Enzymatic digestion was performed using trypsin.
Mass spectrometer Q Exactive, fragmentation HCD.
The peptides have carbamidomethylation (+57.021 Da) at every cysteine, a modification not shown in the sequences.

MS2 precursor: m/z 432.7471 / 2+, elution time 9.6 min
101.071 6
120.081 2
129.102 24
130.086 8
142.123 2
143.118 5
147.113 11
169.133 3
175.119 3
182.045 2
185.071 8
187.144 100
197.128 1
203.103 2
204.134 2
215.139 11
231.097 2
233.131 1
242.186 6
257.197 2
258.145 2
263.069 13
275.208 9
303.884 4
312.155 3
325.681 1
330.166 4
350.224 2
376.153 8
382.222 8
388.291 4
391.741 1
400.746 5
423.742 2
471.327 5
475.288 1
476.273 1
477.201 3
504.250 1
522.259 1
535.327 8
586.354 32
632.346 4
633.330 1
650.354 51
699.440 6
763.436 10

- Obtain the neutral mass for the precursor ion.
  Neutral mass = 2 × (m/z − 1.00728) = 863.480 Da.

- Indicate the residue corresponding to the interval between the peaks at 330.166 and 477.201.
  Observed difference: 147.035. Matching residue: methionine (M) with oxidation. Residue mass: 147.035.

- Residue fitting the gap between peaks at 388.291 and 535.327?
  The peaks are 147.036 apart, matching methionine (M) with oxidation with residue mass 147.035.

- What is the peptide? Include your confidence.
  {"TLDM[Oxidation]IKK": "99%"}

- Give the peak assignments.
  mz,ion
147.113,y1 +K
275.208,y2 +K
388.291,y3 +I
535.327,y4 +M[Oxidation]
650.354,y5 +D
325.681,y5++
763.436,y6 +L
382.222,y6++
215.139,b2 +TL
330.166,b3 +D
477.201,b4 +M[Oxidation]
129.102,y1-H2O
130.086,y1-NH3
257.197,y2-H2O
471.327,y4-CH4SO
586.354,y5-CH4SO
632.346,y5-H2O
633.330,y5-NH3
699.440,y6-CH4SO
350.224,y6-CH4SO++
197.128,b2-H2O
312.155,b3-H2O
187.144,a2
400.746,parent-CH4SO++
423.742,parent-H2O++
242.186,IK internal
263.069,DM[Oxidation] internal
376.153,LDM[Oxidation] internal
504.250,DM[Oxidation]IK internal

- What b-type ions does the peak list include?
  b2, b3 and b4.